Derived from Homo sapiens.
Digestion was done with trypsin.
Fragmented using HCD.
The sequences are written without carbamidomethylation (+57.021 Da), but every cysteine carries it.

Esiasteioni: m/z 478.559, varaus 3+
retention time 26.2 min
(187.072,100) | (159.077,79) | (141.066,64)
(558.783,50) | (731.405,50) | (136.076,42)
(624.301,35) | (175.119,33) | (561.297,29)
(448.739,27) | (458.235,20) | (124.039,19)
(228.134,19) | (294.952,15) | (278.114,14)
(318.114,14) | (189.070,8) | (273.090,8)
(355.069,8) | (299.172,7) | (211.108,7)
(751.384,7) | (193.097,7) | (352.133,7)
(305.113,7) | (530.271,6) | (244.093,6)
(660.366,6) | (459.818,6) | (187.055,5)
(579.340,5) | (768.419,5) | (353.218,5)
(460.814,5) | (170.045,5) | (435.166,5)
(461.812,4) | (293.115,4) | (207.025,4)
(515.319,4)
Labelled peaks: 175.12: y1, 458.24: y4, 768.42: y7, 448.74: y9(2+), 530.27: y10(2+), 558.78: y11(2+), 624.30: y12(2+), 187.07: b2, 318.11: b3, 751.38: y7-NH3, 159.08: a2, 189.07: internal MG, 278.11: internal GYG, 352.13: internal MGY, 136.08: Imm-Y
Best hit: GEMGYGAPGRPGER
Match confidence: high
Alternatives: -
Modifications: none
Bond coverage: 7 of 13
From protein: Collagen alpha-1(X) chain (COL10A1, Q03692)
Protein's organism: Homo sapiens
Residues whose order the peaks leave open: G1-E2, G6-A7, P8-R10, P11-E13